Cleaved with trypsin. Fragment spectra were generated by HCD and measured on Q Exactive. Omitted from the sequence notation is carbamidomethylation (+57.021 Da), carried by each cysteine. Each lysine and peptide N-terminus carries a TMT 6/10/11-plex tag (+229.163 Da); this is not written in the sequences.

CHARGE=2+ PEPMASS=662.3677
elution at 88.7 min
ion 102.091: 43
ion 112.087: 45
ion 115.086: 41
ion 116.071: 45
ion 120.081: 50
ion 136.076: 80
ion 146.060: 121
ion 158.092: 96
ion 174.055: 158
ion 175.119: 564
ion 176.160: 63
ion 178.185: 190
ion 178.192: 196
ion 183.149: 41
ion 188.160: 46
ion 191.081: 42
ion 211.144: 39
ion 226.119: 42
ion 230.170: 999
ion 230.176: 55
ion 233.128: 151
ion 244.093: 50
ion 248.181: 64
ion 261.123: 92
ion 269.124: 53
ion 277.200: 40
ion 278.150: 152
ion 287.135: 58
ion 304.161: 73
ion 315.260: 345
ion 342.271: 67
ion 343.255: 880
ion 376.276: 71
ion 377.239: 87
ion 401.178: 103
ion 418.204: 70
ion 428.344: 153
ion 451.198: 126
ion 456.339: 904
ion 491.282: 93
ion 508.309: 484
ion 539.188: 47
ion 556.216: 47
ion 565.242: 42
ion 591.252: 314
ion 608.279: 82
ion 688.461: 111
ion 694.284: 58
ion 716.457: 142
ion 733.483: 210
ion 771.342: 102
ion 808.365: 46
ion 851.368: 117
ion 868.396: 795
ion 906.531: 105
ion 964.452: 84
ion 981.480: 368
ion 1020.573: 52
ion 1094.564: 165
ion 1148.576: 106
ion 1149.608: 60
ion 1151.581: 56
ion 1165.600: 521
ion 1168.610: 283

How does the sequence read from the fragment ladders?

Precursor: m/z 662.3677; charge: 2+; neutral mass: 1322.721 Da.

y ions, from the C-terminus, starting at water plus a proton (19.018):
y1 175.119: +156.101 = R
y2 304.161: +129.042 = E
y3 418.204: +114.043 = N
y4 608.279: +190.075 = W(+3.99)
y5 771.342: +163.063 = Y
y6 868.396: +97.054 = P
y7 981.480: +113.084 = L/I
Delta (MH+ - last y): 342.25 = L/I with the terminal +229.16

In the b series, reading runs from the N-terminus and begins at a proton (1.007):
b1 343.255: +342.248 = L/I with the terminal +229.16
b2 456.339: +113.084 = L/I
b4 716.457: +260.118 = possibly L/I + M(+15.99), or P + Y
b5 906.531: +190.074 = W(+3.99)
b6 1020.573: +114.042 = N
b7 1149.608: +129.035 = E
From: last b ion; to: whole peptide (MH+ - H2O); difference: 156.11 = R

Sequence matched: LLPYW[Trp->Kynurenin]NER (theoretical mass 1322.719 Da). The steps do not tell L from I, so the letters chosen there are not shown by the ladders.

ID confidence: 90%
Assigned peaks: imm. R-NH3 (112.087) | imm. Y (136.076) | y1-NH3 (158.092) | y1 (175.119) | int. LP-CO (183.149) | int. LP (211.144) | tag ion (230.170) | int. PY-CO (233.128) | int. NE (244.093) | int. PY (261.123) | y2-NH3 (287.135) | y2 (304.161) | a1 (315.260) | b1 (343.255) | y3-NH3 (401.178) | y3 (418.204) | a2 (428.344) | int. PYW[Trp->Kynurenin] (451.198) | b2 (456.339) | int. PYW[Trp->Kynurenin]N (565.242) | y4-NH3 (591.252) | y4 (608.279) | a4 (688.461) | int. PYW[Trp->Kynurenin]NE (694.284) | b4 (716.457) | y5 (771.342) | y6-NH3 (851.368) | y6 (868.396) | b5 (906.531) | y7-NH3 (964.452) | y7 (981.480) | b6 (1020.573) | b7 (1149.608)